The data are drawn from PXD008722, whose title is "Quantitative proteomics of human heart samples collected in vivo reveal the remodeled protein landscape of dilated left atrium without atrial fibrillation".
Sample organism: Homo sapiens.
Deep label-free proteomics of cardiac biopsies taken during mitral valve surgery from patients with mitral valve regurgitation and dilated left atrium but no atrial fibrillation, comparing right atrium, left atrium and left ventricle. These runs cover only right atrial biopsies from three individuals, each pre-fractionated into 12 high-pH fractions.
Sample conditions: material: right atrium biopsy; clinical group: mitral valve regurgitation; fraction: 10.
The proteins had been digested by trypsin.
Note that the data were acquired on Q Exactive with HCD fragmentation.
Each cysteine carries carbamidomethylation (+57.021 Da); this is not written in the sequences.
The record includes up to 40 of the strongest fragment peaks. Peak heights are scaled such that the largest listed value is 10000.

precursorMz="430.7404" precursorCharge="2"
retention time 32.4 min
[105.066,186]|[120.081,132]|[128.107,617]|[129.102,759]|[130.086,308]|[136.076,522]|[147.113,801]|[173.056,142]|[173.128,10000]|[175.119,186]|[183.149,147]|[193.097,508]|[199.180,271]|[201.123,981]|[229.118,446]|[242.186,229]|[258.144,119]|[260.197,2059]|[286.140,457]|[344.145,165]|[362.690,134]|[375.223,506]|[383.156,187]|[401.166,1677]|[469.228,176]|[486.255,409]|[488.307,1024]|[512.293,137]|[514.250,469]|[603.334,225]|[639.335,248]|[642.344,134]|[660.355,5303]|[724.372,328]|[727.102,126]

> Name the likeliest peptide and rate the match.
SIGDLDLK
Confidence: 99%

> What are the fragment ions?
- y1-H2O+, 129.102
- y1-NH3+, 130.086
- y1+, 147.113
- GD internal, 173.056
- a2+, 173.128
- b2+, 201.123
- DL internal, 229.118
- y2-H2O+, 242.186
- b3+, 258.144
- y2+, 260.197
- IGD internal, 286.140
- DLD internal, 344.145
- y3+, 375.223
- GDLD internal, 401.166
- b5+, 486.255
- y4+, 488.307
- y5+, 603.334
- y6-H2O+, 642.344
- y6+, 660.355

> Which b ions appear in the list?
b2, b3 and b5.

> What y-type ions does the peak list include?
y1, y2, y3, y4, y5 and y6.